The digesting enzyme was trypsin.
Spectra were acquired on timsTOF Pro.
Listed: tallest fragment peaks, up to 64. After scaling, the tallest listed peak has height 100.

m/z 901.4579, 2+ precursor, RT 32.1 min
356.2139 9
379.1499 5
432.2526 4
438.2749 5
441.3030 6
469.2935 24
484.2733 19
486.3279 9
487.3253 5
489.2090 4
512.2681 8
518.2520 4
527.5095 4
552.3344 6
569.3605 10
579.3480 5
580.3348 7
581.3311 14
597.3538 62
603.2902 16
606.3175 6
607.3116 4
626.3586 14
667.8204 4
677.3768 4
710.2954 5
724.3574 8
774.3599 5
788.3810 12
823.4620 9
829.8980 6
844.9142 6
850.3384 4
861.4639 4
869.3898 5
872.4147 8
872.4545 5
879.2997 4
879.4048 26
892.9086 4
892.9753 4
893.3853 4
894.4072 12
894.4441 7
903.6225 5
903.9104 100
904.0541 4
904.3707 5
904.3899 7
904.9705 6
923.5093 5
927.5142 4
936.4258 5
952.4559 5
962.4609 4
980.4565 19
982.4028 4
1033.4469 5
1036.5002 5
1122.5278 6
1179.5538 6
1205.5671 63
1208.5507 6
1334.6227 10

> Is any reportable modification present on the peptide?
None to report.

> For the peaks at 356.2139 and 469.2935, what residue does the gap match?
It works out to 113.0796, which fits leucine or isoleucine (L/I) (residue mass 113.0841).

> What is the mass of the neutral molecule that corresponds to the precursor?
1800.901 Da [(m/z − 1.00728) × 2].

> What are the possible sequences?
LLELQPQTGESSSGISR
Match probability: 99%

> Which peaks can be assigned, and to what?
432.2526 is y4 | 606.3175 is y6 | 879.4048 is y9 | 980.4565 is y10 | 1205.5671 is y12 | 603.2902 is y12(2+) | 788.3810 is y15(2+) | 844.9142 is y16(2+) | 356.2139 is b3 | 469.2935 is b4 | 597.3538 is b5 | 923.5093 is b8 | 962.4609 is y10-H2O | 579.3480 is b5-H2O | 580.3348 is b5-NH3 | 677.3768 is b6-NH3 | 1179.5538 is b11-NH3 | 441.3030 is a4 | 569.3605 is a5 | 484.2733 is int. LELQ